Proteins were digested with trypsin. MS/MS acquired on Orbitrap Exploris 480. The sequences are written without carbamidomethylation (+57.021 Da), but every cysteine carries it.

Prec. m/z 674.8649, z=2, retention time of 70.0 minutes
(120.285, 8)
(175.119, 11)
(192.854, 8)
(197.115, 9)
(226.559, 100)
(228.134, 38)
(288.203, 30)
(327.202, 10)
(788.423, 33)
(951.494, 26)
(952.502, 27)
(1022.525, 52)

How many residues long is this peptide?
It has 13 residues.

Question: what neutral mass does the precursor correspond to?
Computed: 1347.715 Da. Method: (m/z − 1.00728) × 2.

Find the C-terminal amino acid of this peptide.
R = arginine.

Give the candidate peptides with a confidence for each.
GGLVAYLGTNDLR
Confidence in the match: 99%

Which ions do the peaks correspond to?
y9 at 1022.53 | b3 at 228.13 | y7 at 788.42 | y2 at 288.20 | y8 13C at 952.50 | y8 at 951.49 | y1 at 175.12 | b4 at 327.20

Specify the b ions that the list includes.
b3 and b4.

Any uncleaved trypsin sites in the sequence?
Zero.